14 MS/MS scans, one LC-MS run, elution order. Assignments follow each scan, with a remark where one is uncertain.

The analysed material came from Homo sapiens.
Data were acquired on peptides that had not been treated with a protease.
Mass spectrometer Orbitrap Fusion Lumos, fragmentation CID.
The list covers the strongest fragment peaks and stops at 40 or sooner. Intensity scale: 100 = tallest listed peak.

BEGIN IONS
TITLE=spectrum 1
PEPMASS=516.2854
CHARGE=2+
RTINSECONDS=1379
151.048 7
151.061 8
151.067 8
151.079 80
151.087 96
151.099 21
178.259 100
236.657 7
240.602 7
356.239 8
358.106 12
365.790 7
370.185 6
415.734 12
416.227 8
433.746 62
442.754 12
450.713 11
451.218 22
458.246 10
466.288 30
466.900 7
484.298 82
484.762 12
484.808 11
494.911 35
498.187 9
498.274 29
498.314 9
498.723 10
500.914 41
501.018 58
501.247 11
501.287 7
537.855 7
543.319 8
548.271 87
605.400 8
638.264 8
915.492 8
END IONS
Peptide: RAKQPPSTF (90%)
Precursor mass error: +0.3 ppm | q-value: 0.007 | Stretches of unproven order: R1-K3, P6-T8
Fragment assignments: 548.271 (y_5) | 484.298 (b_4) | 433.746 (b_8++) | 466.288 (b_4-H2O) | 451.218 (y_4) | 356.239 (b_3)

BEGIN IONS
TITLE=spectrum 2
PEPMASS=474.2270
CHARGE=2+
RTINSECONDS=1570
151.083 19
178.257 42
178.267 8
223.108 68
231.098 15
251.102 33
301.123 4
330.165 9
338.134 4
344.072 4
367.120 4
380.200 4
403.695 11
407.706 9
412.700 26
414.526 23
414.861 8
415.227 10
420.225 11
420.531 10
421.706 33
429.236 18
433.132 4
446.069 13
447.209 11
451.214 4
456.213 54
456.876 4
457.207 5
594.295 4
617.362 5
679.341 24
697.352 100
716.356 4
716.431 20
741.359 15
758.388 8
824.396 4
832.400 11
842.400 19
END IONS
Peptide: SYSKQFTS (90%)
Precursor mass error: -0.2 ppm | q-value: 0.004 | Stretches of unproven order: S1-Y2, K4-F6
Fragment assignments: 697.352 (y_6) | 223.108 (a_2) | 251.102 (b_2) | 421.706 (b_7++) | 412.700 (b_7-H2O++) | 679.341 (y_6-H2O) | 842.400 (b_7) | 741.359 (b_6) | 338.134 (b_3) | 824.396 (b_7-H2O)

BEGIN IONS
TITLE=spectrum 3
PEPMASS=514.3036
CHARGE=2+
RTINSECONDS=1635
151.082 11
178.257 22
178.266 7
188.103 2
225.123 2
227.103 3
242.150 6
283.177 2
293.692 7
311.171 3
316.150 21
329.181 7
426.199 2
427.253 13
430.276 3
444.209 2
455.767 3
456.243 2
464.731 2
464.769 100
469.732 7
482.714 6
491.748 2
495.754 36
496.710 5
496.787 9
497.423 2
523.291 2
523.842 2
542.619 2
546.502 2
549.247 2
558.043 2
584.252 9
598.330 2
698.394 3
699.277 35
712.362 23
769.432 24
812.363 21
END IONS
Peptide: IQAERVRGV (95%)
Precursor mass error: -0.8 ppm | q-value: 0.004 | Stretches of unproven order: I1-Q2, A3-E4, V6-R7
Fragment assignments: 769.432 (y_7-NH3) | 427.253 (b_7++) | 293.692 (y_5++) | 242.150 (b_2) | 698.394 (y_6-NH3) | 455.767 (b_8++) | 430.276 (y_4) | 598.330 (b_5) | 225.123 (b_2-NH3)
Looks chimeric with: NTIDPSHPM(ox), charge 2, m/z 514.23; its peaks: 329.181 (b_3) | 444.209 (b_4) | 584.252 (y_5) | 699.277 (y_6) | 812.363 (y_7)

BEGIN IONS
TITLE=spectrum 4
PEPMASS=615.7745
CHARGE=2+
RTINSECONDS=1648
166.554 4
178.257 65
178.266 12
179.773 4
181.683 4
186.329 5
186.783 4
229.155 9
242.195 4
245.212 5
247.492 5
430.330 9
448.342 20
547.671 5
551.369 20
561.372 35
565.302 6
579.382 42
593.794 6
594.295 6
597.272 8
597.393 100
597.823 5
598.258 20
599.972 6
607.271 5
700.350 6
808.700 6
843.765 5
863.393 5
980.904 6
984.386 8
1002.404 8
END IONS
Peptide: not identified

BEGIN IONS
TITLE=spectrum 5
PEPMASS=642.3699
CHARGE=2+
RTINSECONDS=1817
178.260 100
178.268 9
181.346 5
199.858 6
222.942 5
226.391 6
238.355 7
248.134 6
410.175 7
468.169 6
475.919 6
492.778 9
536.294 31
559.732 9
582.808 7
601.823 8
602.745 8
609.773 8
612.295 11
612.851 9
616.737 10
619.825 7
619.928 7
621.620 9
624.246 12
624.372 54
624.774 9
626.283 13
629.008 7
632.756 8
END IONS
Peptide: not identified

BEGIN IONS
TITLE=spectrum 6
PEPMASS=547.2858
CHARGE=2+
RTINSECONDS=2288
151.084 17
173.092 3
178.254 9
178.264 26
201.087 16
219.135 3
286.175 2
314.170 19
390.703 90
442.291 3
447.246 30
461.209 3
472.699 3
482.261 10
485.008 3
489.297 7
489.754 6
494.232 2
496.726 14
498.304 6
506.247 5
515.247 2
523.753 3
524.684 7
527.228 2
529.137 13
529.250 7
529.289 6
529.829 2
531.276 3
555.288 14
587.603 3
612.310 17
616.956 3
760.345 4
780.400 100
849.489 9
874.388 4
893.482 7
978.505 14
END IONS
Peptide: AEIPAGPGREP (95%)
Precursor mass error: +0.6 ppm | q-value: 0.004 | Stretches of unproven order: A1-E2, P4-A5, P7-E10
Fragment assignments: 780.400 (y_8) | 390.703 (y_8++) | 447.246 (y_9++) | 314.170 (b_3) | 612.310 (y_6) | 201.087 (b_2) | 978.505 (b_10) | 555.288 (y_5) | 482.261 (b_5) | 893.482 (y_9) | 489.754 (b_10++) | 173.092 (a_2) | 286.175 (a_3)

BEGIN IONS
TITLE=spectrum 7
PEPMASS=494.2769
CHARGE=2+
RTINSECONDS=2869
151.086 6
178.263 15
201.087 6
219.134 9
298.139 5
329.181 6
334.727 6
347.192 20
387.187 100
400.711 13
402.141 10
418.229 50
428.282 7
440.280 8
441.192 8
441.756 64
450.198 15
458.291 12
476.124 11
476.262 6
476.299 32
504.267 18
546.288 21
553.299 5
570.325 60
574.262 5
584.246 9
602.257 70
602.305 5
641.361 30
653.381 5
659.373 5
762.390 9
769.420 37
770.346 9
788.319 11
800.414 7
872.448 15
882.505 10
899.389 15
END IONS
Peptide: LSQIQAQIS (95%)
Precursor mass error: -0.4 ppm | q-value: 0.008 | Stretches of unproven order: L1-Q3
Fragment assignments: 570.325 (b_5) | 418.229 (y_4) | 769.420 (b_7) | 641.361 (b_6) | 546.288 (y_5) | 347.192 (y_3) | 882.505 (b_8) | 219.134 (y_2) | 329.181 (b_3) | 659.373 (y_6) | 553.299 (b_5-NH3)

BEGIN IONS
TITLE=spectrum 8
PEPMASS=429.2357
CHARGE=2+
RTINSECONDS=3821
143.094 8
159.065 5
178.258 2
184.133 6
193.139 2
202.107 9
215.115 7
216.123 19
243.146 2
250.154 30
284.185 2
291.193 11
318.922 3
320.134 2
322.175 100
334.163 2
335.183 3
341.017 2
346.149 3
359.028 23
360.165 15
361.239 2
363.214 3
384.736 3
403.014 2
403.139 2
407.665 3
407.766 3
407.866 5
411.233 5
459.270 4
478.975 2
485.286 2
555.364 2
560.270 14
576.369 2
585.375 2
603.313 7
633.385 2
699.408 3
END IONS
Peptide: no confident match

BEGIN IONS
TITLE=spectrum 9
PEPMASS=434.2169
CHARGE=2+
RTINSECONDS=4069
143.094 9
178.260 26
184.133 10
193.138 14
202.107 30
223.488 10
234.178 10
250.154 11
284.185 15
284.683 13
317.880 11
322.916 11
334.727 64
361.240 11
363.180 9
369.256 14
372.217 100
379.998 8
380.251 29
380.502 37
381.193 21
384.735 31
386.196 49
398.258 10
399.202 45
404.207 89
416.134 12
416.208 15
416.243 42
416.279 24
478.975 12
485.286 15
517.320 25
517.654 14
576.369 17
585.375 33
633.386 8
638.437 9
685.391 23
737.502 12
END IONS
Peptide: unassigned

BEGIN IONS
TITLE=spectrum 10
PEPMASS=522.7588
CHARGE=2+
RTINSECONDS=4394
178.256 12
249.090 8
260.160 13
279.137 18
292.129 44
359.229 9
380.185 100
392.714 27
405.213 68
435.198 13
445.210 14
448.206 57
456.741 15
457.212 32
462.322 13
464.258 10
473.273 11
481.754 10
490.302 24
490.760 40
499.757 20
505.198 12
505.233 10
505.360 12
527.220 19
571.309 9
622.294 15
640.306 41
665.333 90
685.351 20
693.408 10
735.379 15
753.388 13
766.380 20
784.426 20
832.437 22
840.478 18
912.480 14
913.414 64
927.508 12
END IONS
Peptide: unknown

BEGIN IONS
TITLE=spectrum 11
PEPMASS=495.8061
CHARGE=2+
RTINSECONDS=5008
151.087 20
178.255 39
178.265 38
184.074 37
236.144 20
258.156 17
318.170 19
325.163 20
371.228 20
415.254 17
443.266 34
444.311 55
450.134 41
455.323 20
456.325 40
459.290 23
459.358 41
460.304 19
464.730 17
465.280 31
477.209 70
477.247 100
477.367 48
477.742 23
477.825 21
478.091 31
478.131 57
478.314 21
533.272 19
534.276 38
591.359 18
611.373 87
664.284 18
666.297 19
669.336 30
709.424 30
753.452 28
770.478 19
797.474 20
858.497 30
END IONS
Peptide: no reliable match

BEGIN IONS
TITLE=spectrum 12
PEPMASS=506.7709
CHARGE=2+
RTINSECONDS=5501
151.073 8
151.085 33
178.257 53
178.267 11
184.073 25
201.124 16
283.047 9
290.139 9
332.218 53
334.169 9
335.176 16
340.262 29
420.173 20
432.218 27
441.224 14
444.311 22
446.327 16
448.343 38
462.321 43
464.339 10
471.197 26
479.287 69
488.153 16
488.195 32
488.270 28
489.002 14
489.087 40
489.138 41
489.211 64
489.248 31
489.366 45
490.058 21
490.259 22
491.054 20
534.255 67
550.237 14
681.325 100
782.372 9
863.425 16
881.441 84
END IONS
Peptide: VATDFFTVL (85%)
Precursor mass error: -0.4 ppm | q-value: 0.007 | Stretches of unproven order: V1-F5
Fragment assignments: 681.325 (b_6) | 881.441 (b_8) | 479.287 (y_4) | 534.255 (b_5) | 332.218 (y_3) | 863.425 (b_8-H2O) | 782.372 (b_7)

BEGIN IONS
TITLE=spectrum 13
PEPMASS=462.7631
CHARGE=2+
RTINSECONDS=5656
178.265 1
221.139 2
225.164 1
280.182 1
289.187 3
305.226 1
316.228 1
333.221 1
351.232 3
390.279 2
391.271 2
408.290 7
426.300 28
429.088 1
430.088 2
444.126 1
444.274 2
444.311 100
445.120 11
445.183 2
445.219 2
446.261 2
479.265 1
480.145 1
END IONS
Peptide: unidentified

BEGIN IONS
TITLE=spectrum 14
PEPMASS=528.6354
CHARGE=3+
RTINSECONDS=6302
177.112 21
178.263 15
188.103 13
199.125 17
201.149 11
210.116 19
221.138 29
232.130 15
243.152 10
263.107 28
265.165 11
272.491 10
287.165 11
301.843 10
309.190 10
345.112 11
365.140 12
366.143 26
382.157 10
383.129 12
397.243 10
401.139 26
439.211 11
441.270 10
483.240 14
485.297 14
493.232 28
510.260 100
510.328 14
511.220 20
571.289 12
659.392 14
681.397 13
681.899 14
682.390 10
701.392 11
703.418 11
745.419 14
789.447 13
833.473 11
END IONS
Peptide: not identified